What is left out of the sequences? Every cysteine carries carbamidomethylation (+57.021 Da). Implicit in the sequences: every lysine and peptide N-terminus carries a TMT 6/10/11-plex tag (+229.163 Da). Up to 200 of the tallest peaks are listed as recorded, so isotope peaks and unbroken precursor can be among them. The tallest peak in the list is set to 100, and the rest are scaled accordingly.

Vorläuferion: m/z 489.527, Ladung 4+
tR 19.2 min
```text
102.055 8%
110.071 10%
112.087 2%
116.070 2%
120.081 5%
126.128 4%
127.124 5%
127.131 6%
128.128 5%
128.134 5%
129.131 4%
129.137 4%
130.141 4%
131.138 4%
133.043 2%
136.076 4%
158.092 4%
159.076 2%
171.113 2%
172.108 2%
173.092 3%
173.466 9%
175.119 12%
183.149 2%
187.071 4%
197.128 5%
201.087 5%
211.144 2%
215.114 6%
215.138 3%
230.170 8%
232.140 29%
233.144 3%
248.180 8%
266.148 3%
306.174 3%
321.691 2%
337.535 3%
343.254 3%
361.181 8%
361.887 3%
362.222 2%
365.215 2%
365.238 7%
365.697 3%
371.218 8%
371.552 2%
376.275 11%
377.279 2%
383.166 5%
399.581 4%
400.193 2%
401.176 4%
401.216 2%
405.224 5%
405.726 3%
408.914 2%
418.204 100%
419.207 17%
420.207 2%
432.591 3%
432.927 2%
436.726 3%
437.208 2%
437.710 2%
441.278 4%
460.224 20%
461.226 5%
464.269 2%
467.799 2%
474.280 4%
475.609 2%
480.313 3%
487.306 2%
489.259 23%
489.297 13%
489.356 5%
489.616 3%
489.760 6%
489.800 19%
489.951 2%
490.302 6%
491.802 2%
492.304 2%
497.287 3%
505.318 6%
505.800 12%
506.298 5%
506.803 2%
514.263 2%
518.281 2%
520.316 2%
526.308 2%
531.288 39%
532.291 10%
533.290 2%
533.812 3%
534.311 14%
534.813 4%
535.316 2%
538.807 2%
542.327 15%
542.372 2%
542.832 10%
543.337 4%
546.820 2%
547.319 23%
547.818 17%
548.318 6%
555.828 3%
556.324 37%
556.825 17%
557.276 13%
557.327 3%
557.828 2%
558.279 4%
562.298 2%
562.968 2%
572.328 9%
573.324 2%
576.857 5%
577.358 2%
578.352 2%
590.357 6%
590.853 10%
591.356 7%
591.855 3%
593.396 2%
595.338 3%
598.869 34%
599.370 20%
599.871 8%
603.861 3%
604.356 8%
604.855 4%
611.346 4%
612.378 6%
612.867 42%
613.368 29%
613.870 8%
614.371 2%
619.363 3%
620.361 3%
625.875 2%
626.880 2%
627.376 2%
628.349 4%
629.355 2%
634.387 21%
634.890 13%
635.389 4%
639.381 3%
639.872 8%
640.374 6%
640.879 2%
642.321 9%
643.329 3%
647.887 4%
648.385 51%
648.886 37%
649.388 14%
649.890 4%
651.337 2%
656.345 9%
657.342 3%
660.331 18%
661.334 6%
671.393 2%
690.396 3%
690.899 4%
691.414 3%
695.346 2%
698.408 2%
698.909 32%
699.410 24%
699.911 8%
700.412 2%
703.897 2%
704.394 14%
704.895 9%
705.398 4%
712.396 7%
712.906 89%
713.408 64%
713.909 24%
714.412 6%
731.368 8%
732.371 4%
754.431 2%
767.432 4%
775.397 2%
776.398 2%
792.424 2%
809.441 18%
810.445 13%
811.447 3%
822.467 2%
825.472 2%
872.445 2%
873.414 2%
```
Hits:
1. RRPIEETLAEIGEGR (confidence 99%)
Modified residues: only the fixed ones
Elemental formula: C80[13C]4H144N25[15N]O27
Monoisotopic mass: 1954.0799 Da
Intensity explained: 60%
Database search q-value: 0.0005
Residues the ladder does not order: R1-R2, P3-E5
Labelled peaks:
- imm E, 102.055
- imm R-NH3, 112.087
- reporter ion, 126.128
- reporter ion, 127.124
- reporter ion, 127.131
- reporter ion, 128.128
- reporter ion, 128.134
- reporter ion, 129.131
- reporter ion, 129.137
- reporter ion, 130.141
- reporter ion, 131.138
- y1-NH3, 158.092
- internal GE-CO, 159.076
- internal IG, 171.113
- internal AE-CO, 173.092
- y1, 175.119
- internal PI-CO, 183.149
- internal GE, 187.071
- internal TL-H2O, 197.128
- internal AE, 201.087
- internal PI, 211.144
- y2-NH3, 215.114
- internal TL, 215.138
- whole tag, 230.170
- y2, 232.140
- y2 isotope, 233.144
- y5++, 266.148
- b6+++, 337.535
- y3, 361.181
- b7+++, 371.218
- b7+++ isotope, 371.552
- y4-H2O, 400.193
- y4-NH3, 401.176
- b8+++, 408.914
- y4, 418.204
- y4 isotope, 419.207
- y4 2nd isotope, 420.207
- b9+++, 432.591
- b9+++ isotope, 432.927
- b5++, 441.278
- b10+++, 475.609
- b6-NH3++, 497.287
- b6++, 505.800
- b6++ isotope, 506.298
- b6++ 2nd isotope, 506.803
- y5-NH3, 514.263
- y5, 531.288
- y5 isotope, 532.291
- y5 2nd isotope, 533.290
- b2, 542.372
- b7-H2O++, 547.319
- b7-H2O++ isotope, 547.818
- b7-H2O++ 2nd isotope, 548.318
- b7++, 556.324
- b7++ isotope, 556.825
- b7++ 2nd isotope, 557.327
- b7++ 3rd isotope, 557.828
- b8-H2O++, 603.861
- b8-NH3++, 604.356
- b8-NH3++ isotope, 604.855
- b8++, 612.867
- b8++ isotope, 613.368
- b8++ 2nd isotope, 613.870
- b8++ 3rd isotope, 614.371
- b9-H2O++, 639.381
- b9-NH3++, 639.872
- b9-NH3++ isotope, 640.374
- b9-NH3++ 2nd isotope, 640.879
- y6-H2O, 642.321
- y6-H2O isotope, 643.329
- b9++, 648.385
- b9++ isotope, 648.886
- b9++ 2nd isotope, 649.388
- b9++ 3rd isotope, 649.890
- y6, 660.331
- y6 isotope, 661.334
- b10-H2O++, 703.897
- b10-NH3++, 704.394
- b10-NH3++ isotope, 704.895
- b10-NH3++ 2nd isotope, 705.398
- b10++, 712.906
- b10++ isotope, 713.408
- b10++ 2nd isotope, 713.909
- b10++ 3rd isotope, 714.412
- y7, 731.368
- y7 isotope, 732.371

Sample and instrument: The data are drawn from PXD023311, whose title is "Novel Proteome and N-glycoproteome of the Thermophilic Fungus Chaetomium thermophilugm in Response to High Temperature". The sample analysed here came from Thermochaetoides thermophila. Recorded for this sample: strain: CGMCC 3.17990; material: mycelium; medium: CCM medium; time: 3 days growth; temperature: 30, 50 and 55 °C mixed in one TMT set; fraction: 15. Peptides were produced with trypsin as the protease. Spectra were acquired by HCD fragmentation; the instrument was Q Exactive Plus.